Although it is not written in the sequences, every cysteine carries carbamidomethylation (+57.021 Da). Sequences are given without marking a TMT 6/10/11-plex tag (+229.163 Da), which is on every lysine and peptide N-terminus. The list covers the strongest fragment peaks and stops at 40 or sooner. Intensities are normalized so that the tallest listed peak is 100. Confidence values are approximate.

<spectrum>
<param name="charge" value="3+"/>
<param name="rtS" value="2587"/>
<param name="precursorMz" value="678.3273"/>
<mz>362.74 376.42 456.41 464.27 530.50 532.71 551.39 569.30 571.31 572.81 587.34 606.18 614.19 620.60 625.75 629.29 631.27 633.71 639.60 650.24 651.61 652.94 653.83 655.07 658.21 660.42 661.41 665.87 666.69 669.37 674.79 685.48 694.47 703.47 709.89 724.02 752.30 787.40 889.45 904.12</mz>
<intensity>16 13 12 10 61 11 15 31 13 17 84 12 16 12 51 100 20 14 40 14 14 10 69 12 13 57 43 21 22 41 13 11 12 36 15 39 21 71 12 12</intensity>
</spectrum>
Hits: {"RSDDMFT(+79.97)FHGPGK": "50%", "RS(+79.97)DDMFTFHGPGK": "45%"}
The fragments leave the site open.
Protein match: E3 SUMO-protein ligase RanBP2 (RANBP2, P49792) | Residues: 1127-1139 | Organism: Homo sapiens | Neutral mass: 2031.960 Da
Marked peaks (top candidate): 376.42: y1 +K, 530.50: y3 +PG, 587.34: y4 +G, 362.74: y5²⁺ +H, 665.87: y9²⁺, 724.02: b9²⁺, 569.30: y4-H2O, 551.39: y8-H3PO4²⁺, 456.41: b2-NH3, 571.31: b3-NH3, 685.48: b4-H2O, 532.71: b7-H3PO4²⁺, 572.81: b7-H2O²⁺, 674.79: b9-H3PO4²⁺ or y10-H3PO4²⁺, 703.47: b4 or b10-H3PO4²⁺, 752.30: b10²⁺ or b11-H3PO4²⁺

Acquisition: The sample comes from Homo sapiens. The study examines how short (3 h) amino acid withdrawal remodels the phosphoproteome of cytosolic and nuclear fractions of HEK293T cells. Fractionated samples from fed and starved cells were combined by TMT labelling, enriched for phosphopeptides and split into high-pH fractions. Proteins were cut into peptides with trypsin. Fragment spectra were generated by CID and measured on Orbitrap Fusion Lumos. MS2 resolution: low (0.5 m/z tolerance).